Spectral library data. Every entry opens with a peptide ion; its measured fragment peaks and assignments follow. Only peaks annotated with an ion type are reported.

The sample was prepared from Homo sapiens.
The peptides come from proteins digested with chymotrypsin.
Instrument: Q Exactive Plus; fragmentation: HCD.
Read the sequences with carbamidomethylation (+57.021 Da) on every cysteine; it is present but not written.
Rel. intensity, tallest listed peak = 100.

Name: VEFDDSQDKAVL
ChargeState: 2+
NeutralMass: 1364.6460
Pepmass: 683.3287
mz_values: [102.055, 120.081, 132.102, 171.112, 201.123, 229.118, 231.170, 244.130, 263.103, 378.129, 446.148, 545.322, 568.241, 760.423, 875.444, 936.348, 990.456, 1064.440, 1117.464, 1135.486, 1137.537, 1234.547]
intensity_values: [22, 57, 28, 8, 95, 100, 12, 6, 9, 9, 5, 6, 6, 9, 7, 7, 13, 8, 12, 42, 18, 9]
label: ["E immonium", "F immonium", "y1", "int AV", "a2", "b2", "y2", "int DK", "int FD", "int FDD", "int DDSQ", "y5", "b10^2+", "y7", "y8", "b8", "y9", "b9", "b10-H2O", "b10", "y10", "b11"]
Conf.: almost certain

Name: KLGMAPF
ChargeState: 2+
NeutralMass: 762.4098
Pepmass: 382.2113
mz_values: [104.053, 120.081, 141.102, 166.086, 169.097, 189.069, 214.191, 215.626, 224.175, 242.185, 260.105, 263.138, 299.208, 302.153, 334.174, 373.189, 402.253, 412.235, 413.223, 430.247, 473.289, 483.276, 484.261, 501.284]
intensity_values: [3, 40, 3, 14, 4, 2, 2, 1, 2, 2, 3, 100, 4, 6, 5, 7, 2, 2, 1, 8, 25, 7, 3, 73]
label: ["M immonium", "F immonium", "int AP-CO", "y1", "int AP", "int GM", "a2", "b4^2+", "b2-H2O", "b2", "int GMA", "y2", "b3", "int LGM", "y3", "int LGMA", "a4", "b4-H2O", "b4-NH3", "b4", "a5", "b5-H2O", "b5-NH3", "b5"]
Conf.: almost certain

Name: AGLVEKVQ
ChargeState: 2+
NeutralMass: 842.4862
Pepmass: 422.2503
mz_values: [101.071, 102.055, 129.066, 130.050, 143.118, 147.076, 171.113, 185.165, 213.159, 214.156, 229.117, 240.134, 242.149, 246.145, 258.144, 301.678, 357.213, 374.240, 456.281, 485.273, 503.281, 602.350, 715.436, 772.458]
intensity_values: [12, 21, 14, 15, 30, 26, 11, 38, 11, 6, 8, 34, 54, 33, 17, 11, 56, 36, 51, 14, 100, 95, 7, 12]
label: ["a2", "E immonium", "b2", "y1-NH3", "int GL-CO", "y1", "int GL", "int LV-CO", "int LV", "a3", "y2-NH3", "int EK-H2O", "b3", "y2", "int EK", "y5^2+", "y3-NH3", "y3", "int VEKV", "y4-H2O", "y4", "y5", "y6", "y7"]
Conf.: almost certain

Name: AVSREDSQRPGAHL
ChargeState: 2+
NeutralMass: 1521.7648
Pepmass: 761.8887
mz_values: [110.071, 143.118, 171.113, 251.151, 269.160, 363.178, 397.221, 414.247, 494.271, 515.255, 543.285, 627.809, 650.370, 658.315, 668.322, 676.833, 687.336, 687.829, 696.341, 717.863, 745.350, 752.884, 753.377, 778.428, 848.436, 865.461, 873.404, 980.495, 1012.480, 1029.500, 1091.516, 1109.535, 1237.587, 1335.637]
intensity_values: [11, 7, 5, 2, 12, 3, 2, 6, 26, 7, 5, 7, 3, 50, 6, 5, 3, 12, 42, 2, 5, 41, 100, 2, 2, 46, 2, 7, 8, 9, 3, 10, 10, 5]
label: ["H immonium", "a2", "b2", "y2-H2O", "y2", "int PGAH", "y4", "b4", "y5", "b9^2+", "b5", "b12^2+", "y6", "b6", "y12-NH3^2+", "y12^2+", "b13-H2O^2+", "b13-NH3^2+", "b13^2+", "y13-NH3^2+", "b7", "prec-H2O^2+", "prec-NH3^2+", "y7", "y8-NH3", "y8", "b8", "y9", "b9-NH3", "b9", "y10-H2O", "y10", "b12-NH3", "y12-NH3"]
Conf.: almost certain

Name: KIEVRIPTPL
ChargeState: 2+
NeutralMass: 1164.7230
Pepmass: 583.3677
mz_values: [101.108, 102.055, 132.102, 214.192, 224.176, 229.154, 242.186, 371.229, 427.257, 460.785, 469.293, 498.301, 517.820, 574.360, 574.856, 711.488, 739.484, 795.506, 906.542, 909.587, 919.568, 924.549, 937.580, 1037.633]
intensity_values: [5, 4, 7, 3, 4, 100, 8, 3, 3, 4, 8, 8, 3, 11, 13, 4, 6, 14, 7, 9, 19, 66, 29, 40]
label: ["a1", "E immonium", "y1", "a2", "b2-H2O", "y2", "b2", "b3", "y4", "b8-NH3^2+", "b8^2+", "int IEVR", "b9^2+", "prec-H2O^2+", "prec-NH3^2+", "a6", "b6", "y7", "y8-H2O", "a8", "b8-H2O", "y8", "b8", "y9"]
Conf.: almost certain